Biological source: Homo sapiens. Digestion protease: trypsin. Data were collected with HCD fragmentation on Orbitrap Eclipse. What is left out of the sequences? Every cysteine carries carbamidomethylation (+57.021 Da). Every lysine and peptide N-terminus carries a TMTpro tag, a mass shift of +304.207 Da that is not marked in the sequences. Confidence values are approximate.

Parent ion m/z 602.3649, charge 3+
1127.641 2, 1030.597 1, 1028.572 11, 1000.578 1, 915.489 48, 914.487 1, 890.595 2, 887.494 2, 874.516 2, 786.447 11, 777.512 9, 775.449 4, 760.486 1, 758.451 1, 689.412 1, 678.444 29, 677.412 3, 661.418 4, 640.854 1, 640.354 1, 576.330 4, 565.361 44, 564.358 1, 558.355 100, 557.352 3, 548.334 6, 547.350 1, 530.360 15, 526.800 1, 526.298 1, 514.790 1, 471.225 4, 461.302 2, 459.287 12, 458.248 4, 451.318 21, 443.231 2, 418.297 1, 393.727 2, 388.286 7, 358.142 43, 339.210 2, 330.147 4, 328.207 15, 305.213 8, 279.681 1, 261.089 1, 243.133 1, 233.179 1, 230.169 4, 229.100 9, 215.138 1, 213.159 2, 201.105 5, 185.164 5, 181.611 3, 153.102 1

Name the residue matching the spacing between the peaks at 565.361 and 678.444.
Here the gap is 113.083, a match for leucine or isoleucine (L/I) with its residue mass of 113.084.

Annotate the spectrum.
185.164 = int IV-CO, 201.105 = int PM-CO, 213.159 = int IV, 215.138 = int EI-CO, 229.100 = int PM, 243.133 = int EI, 261.089 = int ME, 305.213 = intact tag, 358.142 = int PME, 451.318 = y1, 459.287 = b2, 471.225 = int PMEI, 530.360 = a3, 547.350 = y2-H2O, 548.334 = y2-NH3, 558.355 = b3, 565.361 = y2, 661.418 = y3-NH3, 678.444 = y3, 758.451 = a5, 760.486 = y4-NH3, 777.512 = y4, 786.447 = b5, 887.494 = a6, 890.595 = y5, 915.489 = b6, 1000.578 = a7, 1028.572 = b7, 1127.641 = b8

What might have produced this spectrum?
PGVPMEIVLNK
Certainty: almost certain